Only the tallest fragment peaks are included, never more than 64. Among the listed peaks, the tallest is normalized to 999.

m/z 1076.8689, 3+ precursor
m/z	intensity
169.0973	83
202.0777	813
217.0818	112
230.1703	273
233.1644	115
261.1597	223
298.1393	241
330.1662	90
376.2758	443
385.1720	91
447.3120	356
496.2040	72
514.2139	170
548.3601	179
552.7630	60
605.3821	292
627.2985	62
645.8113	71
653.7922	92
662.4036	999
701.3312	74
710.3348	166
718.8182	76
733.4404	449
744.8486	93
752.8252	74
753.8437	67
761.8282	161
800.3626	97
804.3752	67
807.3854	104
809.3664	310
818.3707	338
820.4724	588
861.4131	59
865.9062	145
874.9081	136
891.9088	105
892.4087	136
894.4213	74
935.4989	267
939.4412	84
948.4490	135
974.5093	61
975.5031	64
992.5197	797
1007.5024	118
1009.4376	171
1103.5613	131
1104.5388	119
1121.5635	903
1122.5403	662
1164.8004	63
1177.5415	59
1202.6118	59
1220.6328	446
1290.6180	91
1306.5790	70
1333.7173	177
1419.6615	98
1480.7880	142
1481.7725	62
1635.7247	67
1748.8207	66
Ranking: {"LSDC(cam)SSK(tmt)DPAESEIFLVEGDSAGGTAK(tmt)": "65%", "LSDC(cam)SSK(tmt)DPAESELFLVEGDSAGGTAK(tmt)": "30%"}
Mass alone cannot separate the I and L versions.
Neutral mass: 3227.585 Da
Peak annotations (first sequence):
376.2758,y1+
447.3120,y2+
548.3601,y3+
605.3821,y4+
662.4036,y5+
733.4404,y6+
820.4724,y7+
935.4989,y8+
992.5197,y9+
1121.5635,y10+
1220.6328,y11+
1333.7173,y12+
1480.7880,y13+
1007.5024,b7+
1290.6180,b10+
645.8113,b10++
1419.6615,b11+
710.3348,b11++
753.8437,b12++
1635.7247,b13+
818.3707,b13++
1748.8207,b14+
874.9081,b14++
948.4490,b15++
974.5093,y9-H2O+
975.5031,y9-NH3+
1103.5613,y10-H2O+
1202.6118,y11-H2O+
298.1393,b3-H2O+
552.7630,b8-H2O++
701.3312,b11-H2O++
744.8486,b12-H2O++
809.3664,b13-H2O++
865.9062,b14-H2O++
939.4412,b15-H2O++
169.0973,int PA
217.0818,int ES
233.1644,int IF-CO
261.1597,int IF
330.1662,int SEI
385.1720,int PAES
514.2139,int PAESE
627.2985,int PAESEI
230.1703,tag ion

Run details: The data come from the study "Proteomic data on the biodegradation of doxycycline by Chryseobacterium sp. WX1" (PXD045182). The sample was obtained from Chryseobacterium sp. P567. Conditions of this sample: strain: WX1; material: cells; time: 24 h; medium: doxycycline degradation medium. Digestion: trypsin. The peptide ions were fragmented by HCD; the mass spectrometer was Orbitrap Exploris 480.